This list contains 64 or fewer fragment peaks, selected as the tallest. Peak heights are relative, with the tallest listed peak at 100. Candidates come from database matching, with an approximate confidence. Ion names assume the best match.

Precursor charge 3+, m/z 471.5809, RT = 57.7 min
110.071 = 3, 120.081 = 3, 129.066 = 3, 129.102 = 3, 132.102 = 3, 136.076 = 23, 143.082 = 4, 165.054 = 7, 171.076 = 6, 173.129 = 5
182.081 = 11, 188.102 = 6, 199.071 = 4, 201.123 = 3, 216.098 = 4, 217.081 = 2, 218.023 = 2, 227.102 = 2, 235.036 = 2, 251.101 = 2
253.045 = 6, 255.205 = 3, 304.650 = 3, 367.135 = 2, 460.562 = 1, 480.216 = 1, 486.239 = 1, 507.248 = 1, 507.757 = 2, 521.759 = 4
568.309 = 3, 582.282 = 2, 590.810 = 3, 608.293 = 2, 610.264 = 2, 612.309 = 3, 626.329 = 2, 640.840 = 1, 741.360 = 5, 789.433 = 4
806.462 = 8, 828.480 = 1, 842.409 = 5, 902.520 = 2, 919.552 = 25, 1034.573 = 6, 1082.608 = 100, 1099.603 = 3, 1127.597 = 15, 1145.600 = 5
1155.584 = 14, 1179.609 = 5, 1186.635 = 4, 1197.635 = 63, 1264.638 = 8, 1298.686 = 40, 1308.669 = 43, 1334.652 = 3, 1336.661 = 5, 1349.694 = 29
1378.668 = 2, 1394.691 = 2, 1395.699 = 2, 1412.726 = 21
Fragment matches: 182.08 y1+ +Y | 806.46 y6+ | 919.55 y7+ +L | 1082.61 y8+ +Y | 1197.64 y9+ +D | 1298.69 y10+ +T | 216.10 b2+ +NT | 789.43 y6-NH3+ | 902.52 y7-NH3+ | 590.81 y9-NH3++ | 640.84 y10-H2O++ | 199.07 b2-NH3+ | 188.10 a2+ | 1412.73 precursor+ | 217.08 internal TD | 136.08 imm(Y)
Match: NTDYLRQRALY
Estimated probability: 0.99
Could also be: none
Mods: none
Formula: C62H97N19O19
Theoretical neutral mass: 1411.7208 Da
Mass error: +0.0 ppm
Bonds covered: 6 of 10
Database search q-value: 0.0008
From protein: Pericentriolar material 1 protein (PCM1, Q15154)
Residues: 1414-1424
Protein's organism: Homo sapiens
Order not fixed by the main ion series: R6-L10

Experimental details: Sampled organism(s): Homo sapiens. Sample conditions: extract: MHC class I immunoprecipitated peptides. Which protease was used? None; the peptides were measured undigested. Measured on orbitrap.